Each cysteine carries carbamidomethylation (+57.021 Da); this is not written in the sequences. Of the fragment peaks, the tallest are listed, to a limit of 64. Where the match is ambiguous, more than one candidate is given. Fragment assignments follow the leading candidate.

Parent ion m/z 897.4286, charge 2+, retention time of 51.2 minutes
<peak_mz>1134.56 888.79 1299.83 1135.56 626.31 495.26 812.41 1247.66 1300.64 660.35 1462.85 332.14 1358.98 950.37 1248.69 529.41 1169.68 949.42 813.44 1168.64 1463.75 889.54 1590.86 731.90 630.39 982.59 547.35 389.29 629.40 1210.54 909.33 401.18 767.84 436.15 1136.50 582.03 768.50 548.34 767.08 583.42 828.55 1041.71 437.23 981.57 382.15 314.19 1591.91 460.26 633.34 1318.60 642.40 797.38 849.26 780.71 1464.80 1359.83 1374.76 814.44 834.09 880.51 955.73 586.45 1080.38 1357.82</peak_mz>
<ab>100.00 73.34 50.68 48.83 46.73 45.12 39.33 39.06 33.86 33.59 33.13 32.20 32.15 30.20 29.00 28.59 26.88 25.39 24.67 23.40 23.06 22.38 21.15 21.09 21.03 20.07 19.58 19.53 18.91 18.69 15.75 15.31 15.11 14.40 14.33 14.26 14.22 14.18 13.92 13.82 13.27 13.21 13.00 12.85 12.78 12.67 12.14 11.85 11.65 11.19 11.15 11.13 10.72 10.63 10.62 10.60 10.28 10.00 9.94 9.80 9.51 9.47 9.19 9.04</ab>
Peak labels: 495.26 (y(4)) | 626.31 (y(5) +M) | 812.41 (y(6) +W) | 949.42 (y(7) +H) | 1134.56 (y(9) +GQ) | 1247.66 (y(10) +I) | 1318.60 (y(11) +A) | 1462.85 (y(13) +GS) | 849.26 (y(15)++ +YA) | 389.29 (b(4)) | 547.35 (b(6) +SA) | 660.35 (b(7) +I) | 982.59 (b(10) +GQH) | 1168.64 (b(11) +W) | 1299.83 (b(12) +M) | 1590.86 (b(14) +YQ) | 529.41 (b(6)-H2O) | 642.40 (b(7)-H2O) | 828.55 (b(9)-NH3) | 314.19 (b(3)-H2O or y(3)-H2O) | 332.14 (y(3) or b(3)) | 731.90 (y(13)++ or b(13)++) | 888.79 (precursor-H2O++) | 813.44 (y(6) isotope) | 1135.56 (y(9) isotope) | 1248.69 (y(10) isotope) | 1300.64 (b(12) isotope) | 1463.75 (y(13) isotope) | 1591.91 (b(14) isotope)
Best hit: PYAGSAIGQHWMYQGK
Posterior probability: 0.99
Lower-ranked matches: n/a
Elemental formula: C82H116N22O22S | Calculated mass: 1792.8355 Da | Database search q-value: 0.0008 | Organism: Cutibacterium granulosum | Termini: one end was not made by the enzyme | Residues whose order the peaks leave open: Y2-A3, G8-Q9, Y13-Q14, G15-K16

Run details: Sample: Cutibacterium granulosum DSM 20700. The proteins were cleaved with trypsin. Fragmentation by CID; spectra measured on Orbitrap Fusion Lumos. The fragment scans are low resolution (about ±0.5 m/z).